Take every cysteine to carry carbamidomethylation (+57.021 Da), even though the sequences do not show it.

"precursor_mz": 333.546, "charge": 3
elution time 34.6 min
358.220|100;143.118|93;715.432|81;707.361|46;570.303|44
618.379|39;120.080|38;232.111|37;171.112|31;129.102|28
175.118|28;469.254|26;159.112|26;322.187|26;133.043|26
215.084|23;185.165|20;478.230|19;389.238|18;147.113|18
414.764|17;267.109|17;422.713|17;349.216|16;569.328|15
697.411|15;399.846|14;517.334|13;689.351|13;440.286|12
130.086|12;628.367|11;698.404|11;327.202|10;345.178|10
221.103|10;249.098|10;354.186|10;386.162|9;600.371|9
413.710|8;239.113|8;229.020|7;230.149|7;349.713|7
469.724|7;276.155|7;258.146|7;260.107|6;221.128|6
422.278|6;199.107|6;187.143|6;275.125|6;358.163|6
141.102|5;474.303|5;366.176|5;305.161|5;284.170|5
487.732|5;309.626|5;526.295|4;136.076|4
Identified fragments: [(147.113, "y1"), (276.155, "y2"), (389.238, "y3"), (517.334, "y4"), (618.379, "y5"), (715.432, "y6"), (358.220, "y6^2"), (414.764, "y7^2"), (171.112, "b2"), (129.102, "y1-H2O"), (130.086, "y1-NH3"), (258.146, "y2-H2O"), (600.371, "y5-H2O"), (698.404, "y6-NH3"), (349.216, "y6-H2O^2"), (143.118, "a2"), (199.107, "internal PT"), (230.149, "internal TK"), (327.202, "internal PTK"), (440.286, "internal LPTK"), (569.328, "internal PTKLE")]
Putative peptide: AVLPTKLEK
Est. probability: 99%
Mods: none
Theoretical neutral mass: 997.6172 Da
Intensity explained: 47%
Bonds covered: 7 of 8
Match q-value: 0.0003
From protein: Protein piccolo (PCLO, Q9Y6V0)
Residues: 1043-1051
Protein's organism: Homo sapiens
Neutral mass: 997.616 Da
Stretches of unproven order: A1-V2

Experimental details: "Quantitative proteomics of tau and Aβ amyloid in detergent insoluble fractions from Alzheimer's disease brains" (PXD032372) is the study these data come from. The sample was prepared from Homo sapiens. Experimental condition: material: frontal cortex; clinical group: Alzheimer's disease. Digested with trypsin. Which instrument and fragmentation? Orbitrap Eclipse and HCD.